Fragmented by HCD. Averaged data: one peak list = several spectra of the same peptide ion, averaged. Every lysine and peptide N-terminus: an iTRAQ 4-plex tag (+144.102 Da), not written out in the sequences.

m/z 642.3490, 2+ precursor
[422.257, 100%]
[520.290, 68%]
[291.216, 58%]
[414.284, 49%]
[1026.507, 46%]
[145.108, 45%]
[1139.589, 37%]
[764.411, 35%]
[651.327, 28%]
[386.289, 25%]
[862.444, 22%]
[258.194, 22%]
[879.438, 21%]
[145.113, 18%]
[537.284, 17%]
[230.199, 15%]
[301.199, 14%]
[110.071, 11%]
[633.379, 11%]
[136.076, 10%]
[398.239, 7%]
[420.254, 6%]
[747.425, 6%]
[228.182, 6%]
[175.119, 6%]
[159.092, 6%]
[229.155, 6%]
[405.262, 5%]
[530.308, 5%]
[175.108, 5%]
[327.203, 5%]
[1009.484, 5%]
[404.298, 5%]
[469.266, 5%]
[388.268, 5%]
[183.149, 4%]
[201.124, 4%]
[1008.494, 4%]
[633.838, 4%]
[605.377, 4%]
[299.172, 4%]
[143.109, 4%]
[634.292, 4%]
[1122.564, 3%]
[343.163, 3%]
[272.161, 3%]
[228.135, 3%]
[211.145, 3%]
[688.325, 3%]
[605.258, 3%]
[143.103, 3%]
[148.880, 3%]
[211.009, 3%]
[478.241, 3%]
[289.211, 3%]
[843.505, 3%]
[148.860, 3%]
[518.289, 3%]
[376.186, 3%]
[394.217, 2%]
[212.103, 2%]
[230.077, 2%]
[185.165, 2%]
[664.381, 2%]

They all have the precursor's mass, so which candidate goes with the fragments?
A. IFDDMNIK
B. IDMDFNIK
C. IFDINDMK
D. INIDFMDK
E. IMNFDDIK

Option C, IFDINDMK. Counting the matched b and y ions gives 8 for A, 4 for B, 13 for C, 5 for D and 4 for E.

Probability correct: 99%
What each peak is:
422.257	y2
520.290	b3
291.216	y1
1026.507	y7
145.108	tag ion
764.411	y5
651.327	y4
862.444	b6
258.194	b1
879.438	y6
537.284	y3
230.199	a1
633.379	b4
747.425	b5
405.262	b2
1009.484	y7-NH3
1008.494	y7-H2O
633.838	precursor-NH3++
605.377	a4
343.163	internal DIN
228.135	internal IN
376.186	internal FDI
230.077	internal ND